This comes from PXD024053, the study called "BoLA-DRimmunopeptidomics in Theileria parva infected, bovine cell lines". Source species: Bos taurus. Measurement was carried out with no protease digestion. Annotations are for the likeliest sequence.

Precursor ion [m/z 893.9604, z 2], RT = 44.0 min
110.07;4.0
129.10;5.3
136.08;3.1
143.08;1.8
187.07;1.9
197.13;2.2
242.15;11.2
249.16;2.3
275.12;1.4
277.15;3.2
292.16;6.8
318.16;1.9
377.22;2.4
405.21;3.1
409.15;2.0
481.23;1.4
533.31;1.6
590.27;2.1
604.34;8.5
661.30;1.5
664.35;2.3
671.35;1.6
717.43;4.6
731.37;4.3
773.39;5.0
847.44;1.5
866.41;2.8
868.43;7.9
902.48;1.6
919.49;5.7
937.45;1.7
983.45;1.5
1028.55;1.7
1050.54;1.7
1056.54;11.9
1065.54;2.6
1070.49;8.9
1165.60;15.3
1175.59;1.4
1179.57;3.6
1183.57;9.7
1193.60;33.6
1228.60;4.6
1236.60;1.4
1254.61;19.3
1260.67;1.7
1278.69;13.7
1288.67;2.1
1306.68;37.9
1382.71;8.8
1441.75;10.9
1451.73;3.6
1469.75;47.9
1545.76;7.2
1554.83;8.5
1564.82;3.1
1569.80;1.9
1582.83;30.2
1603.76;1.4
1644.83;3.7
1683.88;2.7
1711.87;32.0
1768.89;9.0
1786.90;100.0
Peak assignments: 318.16 y3 | 481.23 y4 | 731.37 y6 | 868.43 y7 | 983.45 y8 | 1070.49 y9 | 1183.57 y10 | 1254.61 y11 | 1382.71 y12 | 1545.76 y13 | 773.39 y13++ | 1644.83 y14 | 143.08 b2 | 242.15 b3 | 405.21 b4 | 533.31 b5 | 604.34 b6 | 717.43 b7 | 919.49 b9 | 1056.54 b10 | 1193.60 b11 | 1306.68 b12 | 1469.75 b13 | 1582.83 b14 | 1711.87 b15 | 187.07 y2-H2O | 1236.60 y11-H2O | 1175.59 b11-H2O | 1288.67 b12-H2O | 1451.73 b13-H2O | 1564.82 b14-H2O | 847.44 b15-H2O++ | 377.22 a4 | 1028.55 a10 | 1165.60 a11 | 1278.69 a12 | 1441.75 a13 | 1554.83 a14 | 1683.88 a15 | 1786.90 precursor | 249.16 internal IY-CO | 275.12 internal HH | 277.15 internal IY | 292.16 internal YK | 110.07 imm H | 136.08 imm Y
Putative peptide: AAVYKALSDHHIYLEG, probability 99%
Formula: C82H123N21O24 | Precursor error: +0.7 ppm | Intensity explained: 91% | Bond coverage: 14 of 15 | Source protein: Fructose-bisphosphate aldolase (ALDOA, A0ABI0NJ70) | Organism: Bos taurus | Order not shown by the fragments: none